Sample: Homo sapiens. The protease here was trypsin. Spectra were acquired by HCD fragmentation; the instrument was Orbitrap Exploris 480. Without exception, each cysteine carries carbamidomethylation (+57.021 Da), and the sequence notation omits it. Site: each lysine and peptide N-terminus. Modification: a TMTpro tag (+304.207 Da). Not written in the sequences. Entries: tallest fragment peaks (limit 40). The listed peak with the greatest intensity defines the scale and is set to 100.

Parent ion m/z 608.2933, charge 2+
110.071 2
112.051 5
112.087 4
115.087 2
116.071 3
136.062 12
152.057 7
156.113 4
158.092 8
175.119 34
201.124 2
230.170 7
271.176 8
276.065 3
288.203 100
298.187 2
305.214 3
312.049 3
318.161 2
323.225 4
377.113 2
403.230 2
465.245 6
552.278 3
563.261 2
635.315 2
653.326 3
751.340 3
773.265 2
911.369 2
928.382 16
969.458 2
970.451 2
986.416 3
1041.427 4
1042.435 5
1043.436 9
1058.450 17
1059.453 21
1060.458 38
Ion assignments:
mz,ion
112.087,imm(R-17)
158.092,y1-17
175.119,y1
271.176,y2-17
276.065,internal CD
288.203,y2
305.214,tag ion
377.113,internal TCD
403.230,y3
465.245,b1
552.278,b2
563.261,y4
635.315,b3-18
653.326,b3
751.340,y6
928.382,b5
Leading candidate: CSTCDLR
Est. probability: 0.99
Mods: only the fixed ones
Calculated monoisotopic mass: 1214.5708 Da
Cleavages seen: 6 of 6